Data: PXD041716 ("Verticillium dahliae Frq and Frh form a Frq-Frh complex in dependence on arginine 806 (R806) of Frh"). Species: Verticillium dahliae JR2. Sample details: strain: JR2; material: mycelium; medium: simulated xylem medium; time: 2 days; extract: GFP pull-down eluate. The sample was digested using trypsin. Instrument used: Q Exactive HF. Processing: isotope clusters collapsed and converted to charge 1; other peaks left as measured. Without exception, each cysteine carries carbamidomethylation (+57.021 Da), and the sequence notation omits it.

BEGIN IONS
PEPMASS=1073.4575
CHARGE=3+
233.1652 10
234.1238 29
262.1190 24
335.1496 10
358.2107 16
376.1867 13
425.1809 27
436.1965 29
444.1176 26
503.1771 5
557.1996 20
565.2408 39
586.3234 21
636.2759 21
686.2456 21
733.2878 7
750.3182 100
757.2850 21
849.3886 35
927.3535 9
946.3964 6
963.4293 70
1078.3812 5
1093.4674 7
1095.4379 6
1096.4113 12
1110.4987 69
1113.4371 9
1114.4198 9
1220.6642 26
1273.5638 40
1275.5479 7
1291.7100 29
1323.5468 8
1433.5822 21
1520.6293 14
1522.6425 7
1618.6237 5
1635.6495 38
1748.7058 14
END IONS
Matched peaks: a2 (234.12) | b2 (262.12) | y2 (335.15) | int PIF (358.21) | int FLD (376.19) | b3 (425.18) | y3 (436.20) | y4 (565.24) | int PIFLD (586.32) | y5 (636.28) | y6-NH3 (733.29) | y6 (750.32) | y7 (849.39) | b8 (927.35) | y8-NH3 (946.40) | y8 (963.43) | y9-NH3 (1093.47) | b9-NH3 (1096.41) | y9 (1110.50) | b9 (1113.44) | y10 (1273.56) | b11 (1323.55) | y11 (1433.58) | y12 (1520.63) | y13-NH3 (1618.62) | y13 (1635.65)
Proposed sequence: NFYSANDDWPIFLDSCYFNVNAETCR (confidence 99%)
PTMs: only the fixed ones | Precursor error: -1.2 ppm | Backbone bonds with an ion: 17 of 25